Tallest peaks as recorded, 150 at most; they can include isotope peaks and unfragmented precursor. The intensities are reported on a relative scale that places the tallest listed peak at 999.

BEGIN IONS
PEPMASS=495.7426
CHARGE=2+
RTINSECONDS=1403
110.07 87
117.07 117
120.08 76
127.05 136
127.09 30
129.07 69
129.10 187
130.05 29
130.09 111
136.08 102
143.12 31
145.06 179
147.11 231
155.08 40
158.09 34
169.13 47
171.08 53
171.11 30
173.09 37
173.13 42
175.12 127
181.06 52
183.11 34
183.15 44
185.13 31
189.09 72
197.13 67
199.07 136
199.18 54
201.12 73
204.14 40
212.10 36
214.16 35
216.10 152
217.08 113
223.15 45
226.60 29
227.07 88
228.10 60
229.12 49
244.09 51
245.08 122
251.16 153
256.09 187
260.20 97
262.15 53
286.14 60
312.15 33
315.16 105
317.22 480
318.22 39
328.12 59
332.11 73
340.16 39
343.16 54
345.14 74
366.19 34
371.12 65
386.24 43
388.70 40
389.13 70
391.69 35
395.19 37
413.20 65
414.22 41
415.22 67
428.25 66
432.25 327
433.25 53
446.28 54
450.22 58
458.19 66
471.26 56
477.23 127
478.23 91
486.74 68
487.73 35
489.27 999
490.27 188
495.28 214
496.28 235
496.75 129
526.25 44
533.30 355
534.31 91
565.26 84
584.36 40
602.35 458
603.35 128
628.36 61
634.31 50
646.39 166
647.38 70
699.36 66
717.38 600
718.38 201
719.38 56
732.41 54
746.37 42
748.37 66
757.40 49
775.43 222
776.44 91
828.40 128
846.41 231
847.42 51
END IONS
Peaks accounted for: 117.07 is a2; 127.05 is b2-18; 129.10 is y1-18; 130.09 is y1-17; 145.06 is b2; 147.11 is y1; 189.09 is internal-SE-28; 199.07 is internal-SE-18; 201.12 is internal-DL-28; 217.08 is internal-SE; 227.07 is internal-ED-18; 229.12 is internal-DL; 245.08 is internal-ED; 256.09 is b3-18; 260.20 is y2; 317.22 is y3; 318.22 is y3 iso1; 332.11 is internal-SED; 371.12 is b4-18; 415.22 is y4-17; 432.25 is y4; 433.25 is y4 iso1; 486.74 is prec-18^2; 489.27 is y5; 490.27 is y5 iso1; 602.35 is y6; 699.36 is y7-18; 717.38 is y7; 846.41 is y8; 847.42 is y8 iso1
Candidates, best first:
1. GSEDLGN[Deamidated]GLK (0.99)
Molecular formula: C40H67N11O18
Calculated mass: 989.4666 Da
Precursor error: +4.1 ppm
Bonds covered: 8 of 9
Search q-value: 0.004
Precursor neutral mass: 989.471 Da

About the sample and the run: The sample: organism: Paraescarpia echinospica with endosymbiont; material: trophosome; setting: deep-sea cold seep. The peptides come from proteins digested with trypsin. Spectrometer: LTQ Orbitrap.